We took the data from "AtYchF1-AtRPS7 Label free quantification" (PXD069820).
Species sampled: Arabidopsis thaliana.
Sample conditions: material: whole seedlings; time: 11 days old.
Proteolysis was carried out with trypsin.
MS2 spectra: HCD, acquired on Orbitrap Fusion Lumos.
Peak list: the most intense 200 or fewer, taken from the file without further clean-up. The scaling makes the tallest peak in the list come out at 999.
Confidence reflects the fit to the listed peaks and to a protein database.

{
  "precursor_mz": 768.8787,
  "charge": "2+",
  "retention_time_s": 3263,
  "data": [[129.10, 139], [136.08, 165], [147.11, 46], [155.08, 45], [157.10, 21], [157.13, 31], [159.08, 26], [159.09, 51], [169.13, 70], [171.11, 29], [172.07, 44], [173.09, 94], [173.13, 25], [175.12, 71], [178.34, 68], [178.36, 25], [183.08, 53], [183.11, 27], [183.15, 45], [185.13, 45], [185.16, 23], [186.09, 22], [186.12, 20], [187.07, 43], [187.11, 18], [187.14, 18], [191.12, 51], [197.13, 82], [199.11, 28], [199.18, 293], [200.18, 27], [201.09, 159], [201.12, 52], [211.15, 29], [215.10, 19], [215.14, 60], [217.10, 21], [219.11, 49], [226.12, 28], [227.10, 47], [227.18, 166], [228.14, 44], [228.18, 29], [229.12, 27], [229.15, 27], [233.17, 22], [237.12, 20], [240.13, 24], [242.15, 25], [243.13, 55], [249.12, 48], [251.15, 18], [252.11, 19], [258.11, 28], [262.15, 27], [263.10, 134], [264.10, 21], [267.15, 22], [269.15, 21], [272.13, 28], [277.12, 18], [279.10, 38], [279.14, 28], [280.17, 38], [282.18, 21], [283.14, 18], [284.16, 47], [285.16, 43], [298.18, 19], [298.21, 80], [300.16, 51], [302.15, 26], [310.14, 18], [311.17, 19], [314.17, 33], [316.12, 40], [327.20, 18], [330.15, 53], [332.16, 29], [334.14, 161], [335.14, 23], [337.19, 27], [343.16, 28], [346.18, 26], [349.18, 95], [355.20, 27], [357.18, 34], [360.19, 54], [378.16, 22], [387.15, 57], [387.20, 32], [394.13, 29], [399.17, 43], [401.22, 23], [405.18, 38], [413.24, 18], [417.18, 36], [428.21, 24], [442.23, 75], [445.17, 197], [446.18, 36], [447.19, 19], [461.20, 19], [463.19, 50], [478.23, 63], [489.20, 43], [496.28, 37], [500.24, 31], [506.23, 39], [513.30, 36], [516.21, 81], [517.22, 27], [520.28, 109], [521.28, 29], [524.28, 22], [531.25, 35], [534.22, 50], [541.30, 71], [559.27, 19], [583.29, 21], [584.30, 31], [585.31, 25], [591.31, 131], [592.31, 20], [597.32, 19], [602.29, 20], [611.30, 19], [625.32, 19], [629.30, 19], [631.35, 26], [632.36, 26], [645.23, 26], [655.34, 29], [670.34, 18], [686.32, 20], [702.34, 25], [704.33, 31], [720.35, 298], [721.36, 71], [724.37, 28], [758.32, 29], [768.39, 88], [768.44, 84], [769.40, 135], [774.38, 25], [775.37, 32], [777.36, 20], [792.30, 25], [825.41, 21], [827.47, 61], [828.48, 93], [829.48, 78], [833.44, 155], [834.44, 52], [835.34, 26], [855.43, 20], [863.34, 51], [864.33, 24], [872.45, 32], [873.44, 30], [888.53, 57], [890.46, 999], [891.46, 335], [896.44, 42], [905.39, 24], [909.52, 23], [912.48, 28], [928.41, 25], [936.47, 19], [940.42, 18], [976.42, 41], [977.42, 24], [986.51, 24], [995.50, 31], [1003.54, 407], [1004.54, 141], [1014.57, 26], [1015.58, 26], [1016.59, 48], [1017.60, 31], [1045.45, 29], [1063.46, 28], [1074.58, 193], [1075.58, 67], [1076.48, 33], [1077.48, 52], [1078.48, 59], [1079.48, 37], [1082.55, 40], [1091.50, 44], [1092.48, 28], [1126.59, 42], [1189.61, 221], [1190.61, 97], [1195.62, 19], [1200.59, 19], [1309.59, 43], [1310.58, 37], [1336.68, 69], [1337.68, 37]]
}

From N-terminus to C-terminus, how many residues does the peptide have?
The peptide has 14 residues.

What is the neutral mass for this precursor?
With 1.00728 as the proton mass, (m/z − 1.00728) × 2 = 1535.743 Da.

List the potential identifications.
EAFDALGIELESSR
How sure: 99%

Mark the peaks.
internal AL-CO (157.13), internal DA-CO (159.08), internal LG (171.11), a2+ (173.09), y1+ (175.12), b2-H2O+ (183.08), internal AL (185.13), internal DA (187.07), internal AF-CO (191.12), b2+ (201.09), internal IE-CO (215.14), internal AF (219.11), internal ALG (242.15), internal IE (243.13), y2+ (262.15), internal FD (263.10), internal FD isotope (264.10), internal DAL (300.16), b3-H2O+ (330.15), y3-NH3+ (332.16), internal AFD (334.14), internal AFD isotope (335.14), y3+ (349.18), internal DALG (357.18), internal AFDA (405.18), internal LGIE (413.24), b4-H2O+ (445.17), b4-H2O+ isotope (446.18), y4-NH3+ (461.20), b4+ (463.19), y4+ (478.23), a5+ (506.23), b5-H2O+ (516.21), b5-H2O+ isotope (517.22), b5+ (534.22), y5+ (591.31), y5+ isotope (592.31), b7-H2O+ (686.32), y6-H2O+ (702.34), b7+ (704.33), y6+ (720.35), y6+ isotope (721.36), y7+ (833.44), y7+ isotope (834.44), y8-H2O+ (872.45), y8-NH3+ (873.44), y8+ (890.46), y8+ isotope (891.46), y9-NH3+ (986.51), y9+ (1003.54), y9+ isotope (1004.54), y10+ (1074.58), y10+ isotope (1075.58), y11+ (1189.61), y11+ isotope (1190.61), y12+ (1336.68), y12+ isotope (1337.68)

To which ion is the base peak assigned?
Assignment for m/z 890.46: y8+, i.e. the last 8 residues (GIELESSR), charge 1+.

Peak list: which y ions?
y1, y2, y3, y4, y5, y6, y7, y8, y9, y10, y11 and y12.

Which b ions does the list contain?
b2, b4, b5 and b7.

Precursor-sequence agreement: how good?
m/z (calc) = 768.8807; error = -2.5 ppm.